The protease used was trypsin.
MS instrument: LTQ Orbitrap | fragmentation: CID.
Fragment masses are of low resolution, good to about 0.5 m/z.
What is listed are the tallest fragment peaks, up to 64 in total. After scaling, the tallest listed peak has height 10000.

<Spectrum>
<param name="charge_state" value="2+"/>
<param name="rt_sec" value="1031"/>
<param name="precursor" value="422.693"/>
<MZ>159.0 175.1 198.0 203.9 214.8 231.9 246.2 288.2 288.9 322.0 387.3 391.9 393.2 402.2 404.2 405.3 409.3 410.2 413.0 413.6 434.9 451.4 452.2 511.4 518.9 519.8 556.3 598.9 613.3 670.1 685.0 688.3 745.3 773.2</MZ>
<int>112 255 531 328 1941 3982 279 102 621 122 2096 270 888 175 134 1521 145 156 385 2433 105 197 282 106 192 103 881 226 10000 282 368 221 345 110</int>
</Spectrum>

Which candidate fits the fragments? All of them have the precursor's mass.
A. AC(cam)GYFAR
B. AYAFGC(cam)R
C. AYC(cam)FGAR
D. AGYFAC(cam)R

A, that is, AC(cam)GYFAR.

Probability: 0.99
Annotation:
175.1,y1
246.2,y2
393.2,y3
556.3,y4
613.3,y5
387.3,y6^2+
231.9,b2
288.9,b3
452.2,b4
670.1,b6
203.9,a2
413.6,precursor-H2O^2+